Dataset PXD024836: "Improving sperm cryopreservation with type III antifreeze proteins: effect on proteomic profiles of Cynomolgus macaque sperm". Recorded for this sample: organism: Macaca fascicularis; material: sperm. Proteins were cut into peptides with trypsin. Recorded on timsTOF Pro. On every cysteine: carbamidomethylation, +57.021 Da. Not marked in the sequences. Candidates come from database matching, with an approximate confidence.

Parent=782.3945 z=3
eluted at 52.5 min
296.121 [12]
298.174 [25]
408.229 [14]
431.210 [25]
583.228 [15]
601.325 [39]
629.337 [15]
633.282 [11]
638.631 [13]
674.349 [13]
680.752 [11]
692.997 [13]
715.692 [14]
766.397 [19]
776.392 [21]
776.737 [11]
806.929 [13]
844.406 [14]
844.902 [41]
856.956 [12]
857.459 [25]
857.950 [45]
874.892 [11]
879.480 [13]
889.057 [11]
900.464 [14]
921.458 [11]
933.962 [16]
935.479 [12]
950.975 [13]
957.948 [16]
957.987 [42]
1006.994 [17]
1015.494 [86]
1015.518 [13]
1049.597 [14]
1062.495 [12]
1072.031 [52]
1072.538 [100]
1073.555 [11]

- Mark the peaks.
  629.337 y_5, 766.397 y_6, 879.480 y_7, 1049.597 y_9, 856.956 y_15^2+, 900.464 y_16^2+, 957.987 y_17^2+, 1015.494 y_18^2+, 1072.031 y_19^2+, 431.210 b_4, 633.282 b_6, 1062.495 b_10, 1006.994 y_18-17^2+, 298.174 b_3-18, 776.392 p-18^3+, 1072.538 y_19^2+ 13C

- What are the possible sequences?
  TTLDN[Deamidated]STTVQYAGLLHHLTMK [85%] or TTLDNSTTVQ[Deamidated]YAGLLHHLTMK [15%]

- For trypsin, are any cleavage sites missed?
  No missed sites.

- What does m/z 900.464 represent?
  That's y_16^2+ at m/z 900.464, in other words the last 16 residues (STTVQYAGLLHHLTMK), charge 2+.

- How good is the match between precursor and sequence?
  Since the calculated m/z is 782.3984, the error works out to -5.0 ppm.

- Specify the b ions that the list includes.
  b4, b6 and b10.